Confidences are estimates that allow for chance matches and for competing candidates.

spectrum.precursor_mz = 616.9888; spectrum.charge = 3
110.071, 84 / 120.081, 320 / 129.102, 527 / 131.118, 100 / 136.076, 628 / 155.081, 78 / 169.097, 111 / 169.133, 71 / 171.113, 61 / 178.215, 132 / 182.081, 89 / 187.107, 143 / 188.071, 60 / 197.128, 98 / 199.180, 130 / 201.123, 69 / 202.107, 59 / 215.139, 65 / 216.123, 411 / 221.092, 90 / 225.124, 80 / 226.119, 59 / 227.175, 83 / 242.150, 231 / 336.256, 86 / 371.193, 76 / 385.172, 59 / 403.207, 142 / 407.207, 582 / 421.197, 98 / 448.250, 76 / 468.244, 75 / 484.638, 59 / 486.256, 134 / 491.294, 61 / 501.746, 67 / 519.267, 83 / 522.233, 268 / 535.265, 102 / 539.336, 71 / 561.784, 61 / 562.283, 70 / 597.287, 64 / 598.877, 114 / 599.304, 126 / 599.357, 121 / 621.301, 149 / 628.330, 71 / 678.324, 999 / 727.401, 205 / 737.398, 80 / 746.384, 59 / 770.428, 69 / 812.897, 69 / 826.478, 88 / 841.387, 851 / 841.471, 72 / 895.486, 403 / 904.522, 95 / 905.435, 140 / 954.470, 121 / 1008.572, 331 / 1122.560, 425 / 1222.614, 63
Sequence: LQEEKVPAIYGVDTRM
Certainty: 99%
PTMs: none
Chemical formula: C81H133N21O26S
Monoisotopic mass: 1847.9451 Da
Precursor error: -0.3 ppm
Share of listed intensity explained: 58%
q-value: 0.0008
Protein's organism: Homo sapiens
Residues the ladder does not order: L1-Q2, E4-K5, P7-A8, T14-M16
Explained peaks:
136.076  immonium Y
169.097  internal-PA
169.133  internal-VP-CO
197.128  internal-VP
221.092  internal-YG
225.124  b2-NH3
242.150  b2
371.193  b3
407.207  y3
421.197  y7 2+
448.250  b8 2+
486.256  internal-EEKV
522.233  y4
561.784  y10 2+
562.283  y10 2+ isotope
621.301  y5
628.330  b5
678.324  y6
727.401  b6
841.387  y7
895.486  b8
954.470  y8
1008.572  b9
1122.560  y10

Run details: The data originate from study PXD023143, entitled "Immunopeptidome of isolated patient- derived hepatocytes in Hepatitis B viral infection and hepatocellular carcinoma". Species sampled: Homo sapiens. No digest: the peptides were measured without adding a protease. The instrument in this experiment was Orbitrap Fusion Lumos; ions were fragmented by HCD.